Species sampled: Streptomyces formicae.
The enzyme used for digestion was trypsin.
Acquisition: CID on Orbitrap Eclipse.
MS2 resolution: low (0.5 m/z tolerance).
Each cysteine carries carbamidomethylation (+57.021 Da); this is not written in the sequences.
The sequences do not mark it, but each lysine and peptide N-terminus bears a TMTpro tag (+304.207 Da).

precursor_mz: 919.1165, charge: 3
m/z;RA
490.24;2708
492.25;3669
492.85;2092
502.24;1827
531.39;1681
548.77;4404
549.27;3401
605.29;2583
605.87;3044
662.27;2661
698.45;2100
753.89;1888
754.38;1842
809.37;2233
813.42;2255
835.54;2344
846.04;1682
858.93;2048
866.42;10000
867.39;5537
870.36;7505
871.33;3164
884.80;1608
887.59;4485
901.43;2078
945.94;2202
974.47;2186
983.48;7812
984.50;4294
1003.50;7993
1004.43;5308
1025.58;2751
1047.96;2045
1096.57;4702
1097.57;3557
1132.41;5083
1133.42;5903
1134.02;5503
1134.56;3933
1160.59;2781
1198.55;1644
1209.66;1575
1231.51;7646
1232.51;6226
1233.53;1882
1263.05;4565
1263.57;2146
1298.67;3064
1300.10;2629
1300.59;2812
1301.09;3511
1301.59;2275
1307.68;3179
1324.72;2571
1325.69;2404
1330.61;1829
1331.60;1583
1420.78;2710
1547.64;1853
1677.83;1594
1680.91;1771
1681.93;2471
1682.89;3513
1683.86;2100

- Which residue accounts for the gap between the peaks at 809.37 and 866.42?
  Between the peaks lies a gap of 57.05, matching glycine (G), for which the residue mass is 57.02.

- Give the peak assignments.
  866.42 y8, 1003.50 y9, 983.48 b6, 1231.51 y11, 870.36 b5, 1232.51 y11 isotope, 1133.42 b18(2+), 867.39 y8 isotope, 1004.43 y9 isotope, 1132.41 y10, 1096.57 b7, 1263.05 b20(2+), 984.50 b6 isotope, 1097.57 b7 isotope, 871.33 b5 isotope, 490.24 y4, 662.27 y6, 605.29 y5, 1324.72 b9, 1325.69 b9 isotope, 809.37 y7, 945.94 b14(2+), 974.47 b15(2+), 698.45 b3, 1047.96 b16(2+), 753.89 b11-18(2+), 1330.61 y12, 502.24 y9(2+), 1198.55 b19(2+), 1331.60 y12 isotope, 1209.66 b8

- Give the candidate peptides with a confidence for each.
  YDDTALLLDTVVEHGFGDEEGR
Match confidence: 99%

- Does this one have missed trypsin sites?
  None.

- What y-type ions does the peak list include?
  y4, y5, y6, y7, y8, y9, y10, y11 and y12.

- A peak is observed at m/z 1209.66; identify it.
  mz=1209.66; ion=b8; description=the first 8 residues (YDDTALLL), charge 1+

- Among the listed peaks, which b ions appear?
  b3, b5, b6, b7, b8, b9, b14, b15, b16, b18, b19 and b20.